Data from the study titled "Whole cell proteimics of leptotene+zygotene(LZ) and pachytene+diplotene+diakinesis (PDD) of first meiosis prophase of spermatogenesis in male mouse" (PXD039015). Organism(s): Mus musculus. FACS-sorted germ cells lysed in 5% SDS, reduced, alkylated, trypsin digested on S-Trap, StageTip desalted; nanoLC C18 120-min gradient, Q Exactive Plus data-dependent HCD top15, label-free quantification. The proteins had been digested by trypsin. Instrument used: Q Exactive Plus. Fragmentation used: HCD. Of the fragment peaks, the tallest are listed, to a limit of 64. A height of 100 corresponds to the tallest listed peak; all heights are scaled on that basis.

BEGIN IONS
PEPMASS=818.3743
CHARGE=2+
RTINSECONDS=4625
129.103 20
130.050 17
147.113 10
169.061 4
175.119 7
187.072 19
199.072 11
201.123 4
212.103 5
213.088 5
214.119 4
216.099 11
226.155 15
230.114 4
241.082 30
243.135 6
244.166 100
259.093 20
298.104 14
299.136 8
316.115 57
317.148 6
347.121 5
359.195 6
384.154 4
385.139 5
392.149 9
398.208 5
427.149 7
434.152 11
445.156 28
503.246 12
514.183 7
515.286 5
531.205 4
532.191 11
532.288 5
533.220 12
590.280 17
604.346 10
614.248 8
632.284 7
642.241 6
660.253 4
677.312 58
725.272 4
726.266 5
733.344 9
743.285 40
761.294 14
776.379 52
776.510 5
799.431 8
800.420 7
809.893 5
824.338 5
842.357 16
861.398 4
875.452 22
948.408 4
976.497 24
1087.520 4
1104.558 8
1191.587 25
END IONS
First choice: (+42.01)-SEGESQTVVSSGSDPK
Probability: 0.99
Precursor error: +4.2 ppm
Explained intensity: 81%
Bonds covered: 14 of 15
Protein: Nuclear receptor-binding protein (Nrbp1, Q99J45)
Taxon: Mus musculus
Fragment annotation:
* 129.103 = y1-H2O
* 130.050 = b1
* 147.113 = y1
* 169.061 = internal-EG-H2O
* 187.072 = internal-EG
* 201.123 = internal-TV
* 212.103 = internal-QT-H2O
* 213.088 = internal-DP
* 216.099 = internal-SQ
* 226.155 = y2-H2O
* 230.114 = internal-QT
* 241.082 = b2-H2O
* 244.166 = y2
* 259.093 = b2
* 298.104 = b3-H2O
* 299.136 = internal-SQT-H2O
* 316.115 = b3
* 317.148 = internal-SQT
* 347.121 = internal-SGSD
* 359.195 = y3
* 427.149 = b4-H2O
* 445.156 = b4
* 503.246 = y5
* 514.183 = b5-H2O
* 532.191 = b5
* 590.280 = y6
* 642.241 = b6-H2O
* 660.253 = b6
* 677.312 = y7
* 743.285 = b7-H2O
* 761.294 = b7
* 776.379 = y8
* 842.357 = b8-H2O
* 875.452 = y9
* 976.497 = y10
* 1087.520 = y11-NH3
* 1104.558 = y11
* 1191.587 = y12